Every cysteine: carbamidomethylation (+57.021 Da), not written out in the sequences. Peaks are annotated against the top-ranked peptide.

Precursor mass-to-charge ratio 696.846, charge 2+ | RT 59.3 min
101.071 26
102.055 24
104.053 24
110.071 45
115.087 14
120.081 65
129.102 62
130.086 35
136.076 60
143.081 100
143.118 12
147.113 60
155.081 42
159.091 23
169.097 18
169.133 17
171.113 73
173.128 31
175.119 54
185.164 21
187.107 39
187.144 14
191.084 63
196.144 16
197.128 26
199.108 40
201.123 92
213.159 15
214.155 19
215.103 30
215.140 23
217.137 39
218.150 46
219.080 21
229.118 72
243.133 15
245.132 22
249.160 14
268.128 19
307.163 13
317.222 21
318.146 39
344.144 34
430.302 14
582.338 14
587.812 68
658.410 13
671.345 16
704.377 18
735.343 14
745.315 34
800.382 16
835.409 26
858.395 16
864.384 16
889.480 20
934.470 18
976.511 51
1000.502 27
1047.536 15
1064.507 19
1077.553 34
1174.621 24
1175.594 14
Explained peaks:
ion	m/z
y1 +K	147.113
y2 +A	218.150
y3 +V	317.222
y4 +I	430.302
y6 +LD	658.410
y8 +CA	889.480
y9 +S	976.511
y10 +T	1077.553
y11 +P	1174.621
y11^2	587.812
b2 +SM	219.080
y1-H2O	129.102
y1-NH3	130.086
y2-NH3	201.123
a2	191.084
immonium M	104.053
Shortlist: {"SMPTSCALDIVAK": 0.99}
PTMs: only the fixed ones; Theoretical neutral mass: 1391.6789 Da; Bonds covered: 9 of 12; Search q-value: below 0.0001; Residues whose order the peaks leave open: S1-M2, C6-A7, L8-D9

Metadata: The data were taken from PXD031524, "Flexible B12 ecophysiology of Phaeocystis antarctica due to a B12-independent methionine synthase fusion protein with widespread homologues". Sample origin: Phaeocystis antarctica. Proteolysis was carried out with trypsin. Spectrometer: Q Exactive.